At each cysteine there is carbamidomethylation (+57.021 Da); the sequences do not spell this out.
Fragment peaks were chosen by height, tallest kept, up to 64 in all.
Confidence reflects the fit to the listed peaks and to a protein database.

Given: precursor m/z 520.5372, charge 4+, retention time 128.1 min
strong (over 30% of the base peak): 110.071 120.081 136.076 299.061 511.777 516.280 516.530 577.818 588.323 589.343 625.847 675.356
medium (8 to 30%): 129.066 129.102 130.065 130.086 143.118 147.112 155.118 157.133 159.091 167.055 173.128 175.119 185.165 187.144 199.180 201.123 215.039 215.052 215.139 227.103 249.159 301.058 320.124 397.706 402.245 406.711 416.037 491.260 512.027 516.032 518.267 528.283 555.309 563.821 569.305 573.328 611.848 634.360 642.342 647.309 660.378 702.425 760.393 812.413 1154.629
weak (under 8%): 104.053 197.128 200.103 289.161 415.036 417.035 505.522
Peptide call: [Delta:H(2)C(2)]-KGFTLRPGDGVIHSWLNR
Est. probability: 40%
Precursor neutral mass: 2078.120 Da
Assigned peaks:
immonium H 110.071
immonium F 120.081
b1 155.118
immonium W 159.091
y1 175.119
int TL-CO 187.144
int TL-H2O 197.128
int TL 215.139
y2 289.161
y6-H2O++ 397.706
y3 402.245
y6++ 406.711
b9-NH3++ 491.260
precursor-H2O++++ 516.032
precursor-NH3++++ 516.280
precursor-NH3++++ isotope 516.530
b10++ 528.283
b11-NH3++ 569.305
b11++ 577.818
y4 588.323
b12-NH3++ 625.847
b12++ 634.360
y17+++ 642.342
y5 675.356
y6 812.413
b11 1154.629

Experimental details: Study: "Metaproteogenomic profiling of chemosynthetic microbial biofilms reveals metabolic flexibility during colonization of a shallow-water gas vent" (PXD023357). Conditions of this sample: organism: microbial mat metagenome (Epsilon- and Gammaproteobacteria); material: filamentous microbial biofilm; setting: shallow-water marine gas vent, about 3 m depth; extract: total protein, Laemmli buffer and urea, in-gel trypsin digest; method: label-free nanoLC-MS/MS, C18, Q Exactive HF, data-dependent acquisition. The peptides come from proteins digested with trypsin.